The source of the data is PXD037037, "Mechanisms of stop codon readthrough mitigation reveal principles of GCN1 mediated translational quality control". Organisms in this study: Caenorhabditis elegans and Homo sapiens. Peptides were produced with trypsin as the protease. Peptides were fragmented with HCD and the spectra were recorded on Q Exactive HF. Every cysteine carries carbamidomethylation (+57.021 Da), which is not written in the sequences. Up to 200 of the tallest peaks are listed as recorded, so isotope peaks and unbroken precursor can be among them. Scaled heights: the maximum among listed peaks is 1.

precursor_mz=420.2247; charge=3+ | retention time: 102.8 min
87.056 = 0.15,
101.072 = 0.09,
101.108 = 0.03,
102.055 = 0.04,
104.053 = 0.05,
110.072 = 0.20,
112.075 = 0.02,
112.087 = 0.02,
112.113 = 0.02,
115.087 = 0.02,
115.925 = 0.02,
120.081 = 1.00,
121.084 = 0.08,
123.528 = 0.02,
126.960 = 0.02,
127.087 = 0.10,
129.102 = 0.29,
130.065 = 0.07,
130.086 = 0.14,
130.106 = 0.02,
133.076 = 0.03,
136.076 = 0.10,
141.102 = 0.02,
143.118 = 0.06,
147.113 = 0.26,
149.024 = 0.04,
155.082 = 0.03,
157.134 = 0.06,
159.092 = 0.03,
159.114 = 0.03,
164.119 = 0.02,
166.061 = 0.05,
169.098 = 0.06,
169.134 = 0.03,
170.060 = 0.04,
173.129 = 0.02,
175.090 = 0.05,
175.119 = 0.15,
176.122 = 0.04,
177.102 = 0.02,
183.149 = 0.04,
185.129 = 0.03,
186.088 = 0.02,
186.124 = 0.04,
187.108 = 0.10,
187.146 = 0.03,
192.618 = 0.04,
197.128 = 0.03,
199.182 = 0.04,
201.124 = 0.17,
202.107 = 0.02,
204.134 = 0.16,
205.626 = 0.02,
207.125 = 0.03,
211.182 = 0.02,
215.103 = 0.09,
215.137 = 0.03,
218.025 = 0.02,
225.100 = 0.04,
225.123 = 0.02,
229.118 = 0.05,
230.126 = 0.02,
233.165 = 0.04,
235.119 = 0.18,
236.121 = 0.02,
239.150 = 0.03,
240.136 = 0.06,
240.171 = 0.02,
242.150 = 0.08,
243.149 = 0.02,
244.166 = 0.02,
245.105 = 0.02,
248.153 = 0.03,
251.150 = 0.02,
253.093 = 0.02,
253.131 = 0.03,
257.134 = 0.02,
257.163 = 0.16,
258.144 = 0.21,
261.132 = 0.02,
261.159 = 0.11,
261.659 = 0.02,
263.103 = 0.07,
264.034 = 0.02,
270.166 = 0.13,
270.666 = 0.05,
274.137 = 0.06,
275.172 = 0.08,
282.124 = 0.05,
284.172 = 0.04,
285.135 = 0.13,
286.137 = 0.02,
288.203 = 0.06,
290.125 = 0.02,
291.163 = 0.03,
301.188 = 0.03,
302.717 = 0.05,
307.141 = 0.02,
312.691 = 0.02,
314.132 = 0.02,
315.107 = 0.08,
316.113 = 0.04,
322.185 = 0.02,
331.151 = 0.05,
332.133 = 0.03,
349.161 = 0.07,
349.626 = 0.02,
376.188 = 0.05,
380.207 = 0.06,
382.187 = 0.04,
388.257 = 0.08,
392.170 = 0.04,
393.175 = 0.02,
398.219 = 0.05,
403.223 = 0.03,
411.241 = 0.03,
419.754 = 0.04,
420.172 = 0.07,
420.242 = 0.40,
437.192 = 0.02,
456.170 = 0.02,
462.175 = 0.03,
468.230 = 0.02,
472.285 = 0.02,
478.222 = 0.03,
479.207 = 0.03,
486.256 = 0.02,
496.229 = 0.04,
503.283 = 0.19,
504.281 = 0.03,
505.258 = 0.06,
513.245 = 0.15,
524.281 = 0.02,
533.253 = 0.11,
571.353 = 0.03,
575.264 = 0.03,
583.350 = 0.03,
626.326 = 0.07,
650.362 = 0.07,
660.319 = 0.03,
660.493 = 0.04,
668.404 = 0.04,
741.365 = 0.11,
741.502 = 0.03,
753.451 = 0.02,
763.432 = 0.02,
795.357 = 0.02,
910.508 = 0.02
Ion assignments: 147.113 (y1 +K); 275.172 (y2 +Q); 388.257 (y3 +I); 503.283 (y4 +D); 650.362 (y5 +F); 763.432 (y6 +L); 910.508 (y7 +F); 524.281 (y8^2+ +H); 349.161 (b3 +NPH); 496.229 (b4 +F); 129.102 (y1-H2O); 130.086 (y1-NH3); 257.163 (y2-H2O); 258.144 (y2-NH3); 486.256 (y4-NH3); 331.151 (b3-H2O); 332.133 (b3-NH3); 478.222 (b4-H2O); 479.207 (b4-NH3); 87.056 (a1); 376.188 (int. LFD); 382.187 (int. PHF); 398.219 (int. HFL); 101.072 (immonium Q); 101.108 (immonium K); 110.072 (immonium H); 120.081 (immonium F); 121.084 (immonium F isotope); 130.106 (y1-H2O isotope); 504.281 (y4 isotope)
Candidate sequences:
#1 NPHFLFDIQK, probability 99%
Precursor error: +1.3 ppm
Explained intensity: 39%
Bond coverage: 8 of 9
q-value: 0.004
Protein match: Sema domain-containing protein (plx-1, U4PRY7)
Location: 1789-1798
Taxon: Caenorhabditis elegans
Observed mass: 1257.652 Da
Order not shown by the fragments: N1-P2